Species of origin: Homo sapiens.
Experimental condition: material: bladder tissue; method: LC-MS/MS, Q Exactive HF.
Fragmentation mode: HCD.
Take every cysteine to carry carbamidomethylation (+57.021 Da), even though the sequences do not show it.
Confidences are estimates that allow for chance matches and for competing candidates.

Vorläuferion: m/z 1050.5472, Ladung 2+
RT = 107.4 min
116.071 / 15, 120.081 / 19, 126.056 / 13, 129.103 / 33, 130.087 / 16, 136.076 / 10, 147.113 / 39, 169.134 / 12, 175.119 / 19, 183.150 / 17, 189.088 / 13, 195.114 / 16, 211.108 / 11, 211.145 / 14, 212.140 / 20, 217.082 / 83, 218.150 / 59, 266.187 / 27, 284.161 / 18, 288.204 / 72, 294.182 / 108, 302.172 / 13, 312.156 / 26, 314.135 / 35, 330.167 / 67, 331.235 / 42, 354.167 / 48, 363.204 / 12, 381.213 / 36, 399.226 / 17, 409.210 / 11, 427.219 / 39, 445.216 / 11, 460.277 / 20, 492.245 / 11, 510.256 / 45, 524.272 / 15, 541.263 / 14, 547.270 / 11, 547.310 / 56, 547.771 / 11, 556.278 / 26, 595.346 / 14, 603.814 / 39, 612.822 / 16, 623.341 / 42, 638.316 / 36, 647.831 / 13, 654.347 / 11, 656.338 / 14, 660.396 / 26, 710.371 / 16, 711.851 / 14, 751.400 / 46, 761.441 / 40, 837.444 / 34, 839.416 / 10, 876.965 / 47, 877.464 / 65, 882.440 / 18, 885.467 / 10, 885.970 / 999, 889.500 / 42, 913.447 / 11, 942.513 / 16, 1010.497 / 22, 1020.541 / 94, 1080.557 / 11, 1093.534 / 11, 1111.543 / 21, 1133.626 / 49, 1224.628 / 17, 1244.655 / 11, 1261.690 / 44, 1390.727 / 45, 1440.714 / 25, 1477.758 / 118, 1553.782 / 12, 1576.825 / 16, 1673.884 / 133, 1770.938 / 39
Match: TDLPPVSEQIMQTLSELAK, probability 99%
Molecular formula: C91H154N22O32S | Protein: Exocyst complex component 4 (EXOC4, Q96A65) | Taxon: Homo sapiens | Residues whose order the peaks leave open: T1-D2
Assigned peaks: 147.113 y1, 218.150 y2, 331.235 y3, 460.277 y4, 547.310 y5, 660.396 y6, 761.441 y7, 889.500 y8, 1020.541 y9, 1133.626 y10, 1261.690 y11, 1390.727 y12, 1477.758 y13, 1576.825 y14, 1673.884 y15, 837.444 y15^2, 1770.938 y16, 885.970 y16^2, 942.513 y17^2, 217.082 b2, 330.167 b3, 427.219 b4, 524.272 b5, 623.341 b6, 710.371 b7, 839.416 b8, 1080.557 b10, 1440.714 b13, 1553.782 b14, 129.103 y1-H2O, 130.087 y1-NH3, 1244.655 y11-NH3, 876.965 y16-H2O^2, 877.464 y16-NH3^2, 312.156 b3-H2O, 409.210 b4-H2O, 189.088 a2, 302.172 a3, 399.226 a4, 595.346 a6, 183.150 int LP-CO, 195.114 int PP, 211.145 int LP, 284.161 int PVS, 294.182 int PPV, 381.213 int PPVS, 510.256 int PPVSE, 541.263 int PVSEQ, 638.316 int PPVSEQ, 654.347 int PVSEQI